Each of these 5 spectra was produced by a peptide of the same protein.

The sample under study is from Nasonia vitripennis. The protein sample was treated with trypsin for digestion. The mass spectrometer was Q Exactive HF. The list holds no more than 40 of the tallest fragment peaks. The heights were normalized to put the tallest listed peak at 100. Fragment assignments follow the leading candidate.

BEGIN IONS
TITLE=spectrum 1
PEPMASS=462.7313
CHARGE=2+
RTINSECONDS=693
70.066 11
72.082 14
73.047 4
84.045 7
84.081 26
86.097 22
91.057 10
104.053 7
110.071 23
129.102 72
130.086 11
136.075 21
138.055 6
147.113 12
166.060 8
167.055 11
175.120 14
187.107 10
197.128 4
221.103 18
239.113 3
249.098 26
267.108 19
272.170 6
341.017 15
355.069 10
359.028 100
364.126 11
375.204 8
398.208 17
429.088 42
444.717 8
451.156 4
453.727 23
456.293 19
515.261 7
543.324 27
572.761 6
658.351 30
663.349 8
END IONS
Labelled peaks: y1+ 175.120, y4+ 456.293, y5+ 543.324, y6+ 658.351, y7++ 398.208, b2+ 267.108, b2-H2O+ 249.098, b3-H2O+ 364.126, b4-H2O+ 451.156, a2+ 239.113, prec-H2O++ 453.727, imm P 70.066, imm E-H2O 84.045, imm L/I 86.097, imm H 110.071
Best match: EHDSPALR
Confidence in the match: 99%

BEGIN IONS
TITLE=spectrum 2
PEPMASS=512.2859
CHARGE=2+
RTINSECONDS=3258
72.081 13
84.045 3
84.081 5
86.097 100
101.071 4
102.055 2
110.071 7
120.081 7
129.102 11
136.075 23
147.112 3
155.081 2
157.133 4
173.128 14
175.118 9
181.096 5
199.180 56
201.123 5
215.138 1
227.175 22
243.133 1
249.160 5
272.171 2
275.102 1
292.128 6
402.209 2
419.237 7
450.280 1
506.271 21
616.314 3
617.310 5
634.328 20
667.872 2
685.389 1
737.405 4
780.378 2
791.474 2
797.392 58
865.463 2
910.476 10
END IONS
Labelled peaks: y1+ 175.118, y3+ 419.237, y4+ 506.271, y5+ 634.328, y6+ 797.392, y7+ 910.476, b2+ 227.175, y3-NH3+ 402.209, y5-H2O+ 616.314, a2+ 199.180, YQ internal 292.128, imm Q-NH3 84.045, imm L/I 86.097, imm Q 101.071, imm F 120.081, imm Y 136.075
Best match: ILYQSPFR
Confidence in the match: 99%

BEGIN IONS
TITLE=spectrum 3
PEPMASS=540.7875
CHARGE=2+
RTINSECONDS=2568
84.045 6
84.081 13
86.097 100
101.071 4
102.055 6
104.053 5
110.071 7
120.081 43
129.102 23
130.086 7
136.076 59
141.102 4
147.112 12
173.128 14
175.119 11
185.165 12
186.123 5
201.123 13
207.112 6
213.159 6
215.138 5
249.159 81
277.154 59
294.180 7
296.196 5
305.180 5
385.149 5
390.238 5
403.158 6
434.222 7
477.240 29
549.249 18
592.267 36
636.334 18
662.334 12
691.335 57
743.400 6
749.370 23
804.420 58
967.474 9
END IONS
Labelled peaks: y1+ 175.119, y4+ 477.240, y5+ 592.267, y6+ 691.335, y7+ 804.420, y8+ 967.474, b2+ 277.154, b3+ 390.238, a2+ 249.159, IV-CO internal 185.165, IV internal 213.159, imm L/I 86.097, imm Y 136.076
Best match: LYIVDTSNR
Confidence in the match: 99%
Further peaks fit a co-eluting peptide: EGFSLDEGTK, 2+, precursor 541.75. Ions: y1+ 147.112, y3+ 305.180, y4+ 434.222, y5+ 549.249, y6+ 662.334, y7+ 749.370

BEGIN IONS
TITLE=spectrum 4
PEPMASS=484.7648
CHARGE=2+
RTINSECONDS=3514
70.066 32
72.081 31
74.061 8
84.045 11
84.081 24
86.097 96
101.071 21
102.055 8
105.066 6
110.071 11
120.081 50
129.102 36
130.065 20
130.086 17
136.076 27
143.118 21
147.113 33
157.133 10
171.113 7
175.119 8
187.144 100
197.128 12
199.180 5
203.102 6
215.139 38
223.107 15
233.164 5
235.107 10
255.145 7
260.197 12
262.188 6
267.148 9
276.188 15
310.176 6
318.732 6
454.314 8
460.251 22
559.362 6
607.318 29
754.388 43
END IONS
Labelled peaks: y1+ 175.119, y4+ 460.251, y5+ 607.318, y6+ 754.388, b2+ 215.139, y2-NH3+ 255.145, b2-H2O+ 197.128, a1+ 74.061, a2+ 187.144, imm P 70.066, imm L/I 86.097, imm F 120.081
Best match: TLFFTSPR
Confidence in the match: 99%

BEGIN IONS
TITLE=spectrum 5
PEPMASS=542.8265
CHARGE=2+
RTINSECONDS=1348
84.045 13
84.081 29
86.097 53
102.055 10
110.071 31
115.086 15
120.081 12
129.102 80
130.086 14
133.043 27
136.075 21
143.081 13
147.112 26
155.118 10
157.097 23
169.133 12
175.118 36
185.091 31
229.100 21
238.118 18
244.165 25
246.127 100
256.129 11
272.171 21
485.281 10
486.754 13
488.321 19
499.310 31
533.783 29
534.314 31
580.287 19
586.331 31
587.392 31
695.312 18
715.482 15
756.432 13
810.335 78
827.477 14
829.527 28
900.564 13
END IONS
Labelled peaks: y1+ 175.118, y4+ 488.321, y5+ 587.392, y6+ 715.482, y7+ 829.527, y8+ 900.564, y9++ 499.310, b2+ 185.091, b3+ 256.129, b3-H2O+ 238.118, a2+ 157.097, prec-NH3++ 534.314, imm K-NH3 84.081, imm L/I 86.097
Best match: SPANKVVTLR
Confidence in the match: 99%

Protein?
Vitellogenin receptor (A0A7M7IWQ8).

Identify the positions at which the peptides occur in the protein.
TLFFTSPR (79-86), LYIVDTSNR (168-176), ILYQSPFR (463-470), EHDSPALR (520-527), SPANKVVTLR (674-683).

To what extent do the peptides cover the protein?
The peptides include 43 of the 797 residues of the protein (5%).